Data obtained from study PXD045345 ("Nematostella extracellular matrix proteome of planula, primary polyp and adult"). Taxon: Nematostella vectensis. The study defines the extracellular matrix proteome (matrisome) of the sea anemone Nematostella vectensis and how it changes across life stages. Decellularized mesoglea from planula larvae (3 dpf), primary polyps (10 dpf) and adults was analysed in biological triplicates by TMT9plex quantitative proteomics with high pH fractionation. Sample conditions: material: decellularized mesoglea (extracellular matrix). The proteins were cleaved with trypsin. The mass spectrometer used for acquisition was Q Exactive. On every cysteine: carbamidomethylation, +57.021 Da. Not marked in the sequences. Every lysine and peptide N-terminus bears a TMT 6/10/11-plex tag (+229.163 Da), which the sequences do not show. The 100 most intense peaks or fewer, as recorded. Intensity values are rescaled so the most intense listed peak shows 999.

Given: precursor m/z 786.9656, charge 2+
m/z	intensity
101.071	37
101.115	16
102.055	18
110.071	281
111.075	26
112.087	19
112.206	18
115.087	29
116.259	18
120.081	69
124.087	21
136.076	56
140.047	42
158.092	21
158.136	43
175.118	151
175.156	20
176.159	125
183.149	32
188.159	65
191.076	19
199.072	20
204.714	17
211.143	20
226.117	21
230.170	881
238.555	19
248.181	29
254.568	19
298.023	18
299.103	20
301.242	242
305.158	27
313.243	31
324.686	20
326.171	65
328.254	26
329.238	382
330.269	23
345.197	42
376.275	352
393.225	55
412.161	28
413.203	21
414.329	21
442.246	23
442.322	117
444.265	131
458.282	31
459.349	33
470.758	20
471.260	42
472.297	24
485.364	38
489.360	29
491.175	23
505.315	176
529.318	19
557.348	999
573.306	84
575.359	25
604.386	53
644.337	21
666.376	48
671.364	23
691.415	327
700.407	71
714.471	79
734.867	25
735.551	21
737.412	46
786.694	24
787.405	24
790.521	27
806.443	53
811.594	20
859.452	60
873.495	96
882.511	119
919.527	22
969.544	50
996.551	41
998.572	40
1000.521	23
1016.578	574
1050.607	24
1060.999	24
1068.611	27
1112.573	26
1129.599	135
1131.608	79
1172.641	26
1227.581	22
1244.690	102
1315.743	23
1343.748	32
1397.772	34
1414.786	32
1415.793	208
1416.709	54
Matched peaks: y1 = 376.275; y2 = 505.315; y3 = 604.386; y4 = 691.415; y5 = 806.443; y6 = 919.527; y7 = 1016.578; y8 = 1131.608; y9 = 1244.690; b1 = 329.238; b2 = 442.322; b3 = 557.348; b6 = 882.511; b7 = 969.544; b8 = 1068.611; y7-H2O = 998.572; b8-H2O = 1050.607; a1 = 301.242; a2 = 414.329; internal PL-CO = 183.149; internal PL = 211.143; internal LDP = 326.171; internal PLDS = 413.203; Imm-E = 102.055; whole tag = 230.170
Interpretation: VLDPLDSVEK (confidence 0.99)
Calculated mass: 1571.9176 Da
Mass error: -0.6 ppm
Intensity explained: 59%
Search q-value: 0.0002
Source protein: Inositol-tetrakisphosphate 1-kinase (NEMVEDRAFT_v1g170935, A7SIB4)
Position in protein: 101-110
Precursor neutral mass: 1571.917 Da